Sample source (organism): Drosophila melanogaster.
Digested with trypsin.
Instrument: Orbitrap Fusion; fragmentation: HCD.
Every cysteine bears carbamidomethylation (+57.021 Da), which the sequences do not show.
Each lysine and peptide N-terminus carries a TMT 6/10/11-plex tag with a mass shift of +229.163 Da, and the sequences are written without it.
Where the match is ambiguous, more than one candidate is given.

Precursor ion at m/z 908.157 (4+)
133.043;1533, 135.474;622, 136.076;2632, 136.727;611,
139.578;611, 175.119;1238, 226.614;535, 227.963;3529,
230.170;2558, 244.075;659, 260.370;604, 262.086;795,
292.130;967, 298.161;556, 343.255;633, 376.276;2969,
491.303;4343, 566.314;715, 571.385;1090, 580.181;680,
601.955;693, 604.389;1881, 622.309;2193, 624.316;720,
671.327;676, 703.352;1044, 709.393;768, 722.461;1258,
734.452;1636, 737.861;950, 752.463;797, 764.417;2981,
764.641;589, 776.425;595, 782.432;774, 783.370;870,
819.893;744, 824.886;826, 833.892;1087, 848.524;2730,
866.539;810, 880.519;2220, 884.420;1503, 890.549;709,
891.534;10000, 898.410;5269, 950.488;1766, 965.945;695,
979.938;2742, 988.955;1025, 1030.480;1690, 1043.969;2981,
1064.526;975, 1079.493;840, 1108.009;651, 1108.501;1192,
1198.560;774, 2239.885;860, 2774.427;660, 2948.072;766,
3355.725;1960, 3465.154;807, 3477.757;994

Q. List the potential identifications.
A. YNDVGSRPESACTEYQATCM[Oxidation]NGECIDK - high, 99%

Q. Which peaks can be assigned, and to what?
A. 133.043 -> immonium C(cam); 136.076 -> immonium Y; 230.170 -> tag ion; 376.276 -> y1; 491.303 -> y2; 604.389 -> y3; 622.309 -> b3; 624.316 -> b9^2; 703.352 -> b11^2; 764.417 -> y4; 783.370 -> b12^2; 824.886 -> b13-H2O^2; 833.892 -> b13^2; 898.410 -> b14^2; 950.488 -> y6; 979.938 -> b15^2; 1043.969 -> b16^2; 1064.526 -> y7; 1079.493 -> b17^2